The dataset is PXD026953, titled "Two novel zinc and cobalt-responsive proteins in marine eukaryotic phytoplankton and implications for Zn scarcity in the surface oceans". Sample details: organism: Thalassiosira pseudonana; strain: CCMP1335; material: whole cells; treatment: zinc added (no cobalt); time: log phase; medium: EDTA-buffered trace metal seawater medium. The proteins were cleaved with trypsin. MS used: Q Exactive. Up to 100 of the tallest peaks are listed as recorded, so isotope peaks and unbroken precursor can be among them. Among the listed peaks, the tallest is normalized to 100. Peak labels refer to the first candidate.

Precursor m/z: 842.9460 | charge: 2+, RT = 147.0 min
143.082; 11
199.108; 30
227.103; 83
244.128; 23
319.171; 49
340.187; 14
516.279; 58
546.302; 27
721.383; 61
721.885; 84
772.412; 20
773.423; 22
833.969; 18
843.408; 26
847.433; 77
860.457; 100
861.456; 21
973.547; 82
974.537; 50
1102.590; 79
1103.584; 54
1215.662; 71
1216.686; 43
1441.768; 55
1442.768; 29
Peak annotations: 143.082 (b2); 199.108 (int TP); 227.103 (int PE); 244.128 (b3); 319.171 (y3); 340.187 (int PEL); 546.302 (y5); 721.383 (y13^2); 721.885 (y13^2 M+1); 773.423 (y7); 860.457 (y8); 861.456 (y8 M+1); 973.547 (y9); 1102.590 (y10); 1103.584 (y10 M+1); 1215.662 (y11); 1441.768 (y13); 1442.768 (y13 M+1)
Candidates:
* AATPELELSNLNIGSR 99%
Modifications: none; Formula: C71H121N21O26; Theoretical neutral mass: 1683.8792 Da; Mass error: -1.0 ppm; Share of listed intensity explained: 75%; Bond coverage: 9 of 15; Measured neutral mass: 1683.877 Da